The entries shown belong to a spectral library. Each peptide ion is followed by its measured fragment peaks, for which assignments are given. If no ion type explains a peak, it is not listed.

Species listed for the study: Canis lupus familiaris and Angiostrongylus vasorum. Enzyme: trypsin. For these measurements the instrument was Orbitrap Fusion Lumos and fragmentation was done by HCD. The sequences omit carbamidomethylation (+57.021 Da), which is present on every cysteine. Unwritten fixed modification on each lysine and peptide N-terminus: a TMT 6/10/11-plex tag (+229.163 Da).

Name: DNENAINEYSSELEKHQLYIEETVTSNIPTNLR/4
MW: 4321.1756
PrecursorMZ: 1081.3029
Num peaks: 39
136.075 21 imm Y
175.118 10 y1
226.082 8 int. NE-18
230.170 35 whole tag
244.092 15 int. NE
313.150 8 int. PTN
345.197 13 b1
583.319 22 y5-17
588.282 21 b3
600.346 83 y5
702.324 47 b4
713.430 14 y6
745.367 18 a5
773.362 100 b5
778.054 20 b16^3+
820.738 35 b17^3+
821.073 69 b17^3+ isotope
827.472 20 y7
858.437 32 b18^3+
886.445 68 b6
912.788 24 b19^3+
913.121 51 b19^3+ isotope
914.504 48 y8
993.497 12 b21^3+
1000.488 28 b7
1015.551 97 y9
1098.045 35 b15^2+
1114.619 36 y10
1129.530 45 b8
1166.575 16 b16^2+
1215.667 37 y11
1230.602 8 b17^2+
1292.595 11 b9
1344.709 33 y12
1455.740 8 y13-18
1473.752 37 y13
1586.832 17 y14
1749.895 14 y15
1750.900 17 y15 isotope
Match probability: 99%

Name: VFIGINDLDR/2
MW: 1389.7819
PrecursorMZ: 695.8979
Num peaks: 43
112.087 4 imm R-17
158.092 10 y1-17
171.112 3 int. IG
175.118 100 y1
201.123 4 int. DL-28
229.118 4 int. DL
230.077 9 int. ND
230.170 97 whole tag
273.119 16 y2-17
285.155 4 int. GIN
290.145 8 y2
301.243 46 a1
318.181 6 int. FIG
329.238 63 b1
343.160 7 int. IND
386.203 7 y3-17
400.181 6 int. GIND
403.229 75 y3
448.311 10 a2
458.188 4 int. NDLD
476.306 60 b2
501.229 6 y4-17
518.256 7 y4
561.394 9 a3
589.390 33 b3
615.272 11 y5-17
632.298 5 y5
646.411 60 b4
686.891 4 parent-18^2+
687.383 3 parent-17^2+
731.500 7 a5
745.381 4 y6
759.495 27 b5
785.377 4 y7-17
802.403 35 y7
873.536 11 b6
915.487 23 y8
971.536 4 b7-17
988.563 53 b7
1045.528 5 y9-17
1062.554 84 y9
1101.646 4 b8
1216.667 19 b9
Match probability: 99%

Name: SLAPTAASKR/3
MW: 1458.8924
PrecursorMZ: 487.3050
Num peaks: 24
175.118 38 y1
230.169 63 whole tag
289.207 9 a1
317.202 16 b1
381.245 7 y5^2+
402.291 10 a2
430.286 30 b2
471.782 6 y7-17^2+
480.295 33 y7^2+
501.323 100 b3
515.350 8 y2-17
515.814 20 y8^2+
572.356 18 y9^2+
602.381 23 y3-17
643.395 15 b9^2+
673.419 20 y4-17
681.411 13 b5-18
699.423 21 b5
744.453 11 y5-17
761.484 10 y5
770.460 9 b6
942.558 10 y7-17
959.582 53 y7
1030.618 9 y8
Match probability: 99%

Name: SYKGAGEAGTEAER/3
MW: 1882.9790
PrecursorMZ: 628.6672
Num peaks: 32
158.092 7 y1-17
175.118 87 y1
201.086 10 int. EA
230.169 59 whole tag
287.134 7 y2-17
289.207 6 a1
317.201 19 b1
358.171 9 y3-17
375.198 43 y3
419.265 16 b3^2+
447.775 12 b4^2+
480.265 13 b2
483.294 20 b5^2+
511.805 19 b6^2+
576.326 53 b7^2+
611.844 32 b8^2+
622.662 34 parent-18^3+
640.354 50 b9^2+
662.309 12 y6
681.873 26 b10-18^2+
690.879 37 b10^2+
702.866 22 y12^2+
733.346 47 y7
746.394 18 b11-18^2+
755.400 100 b11^2+
784.398 46 y13^2+
790.919 24 b12^2+
855.436 37 b13^2+
862.389 8 y8
919.409 28 y9
990.443 10 y10
1047.468 49 y11
Match probability: 99%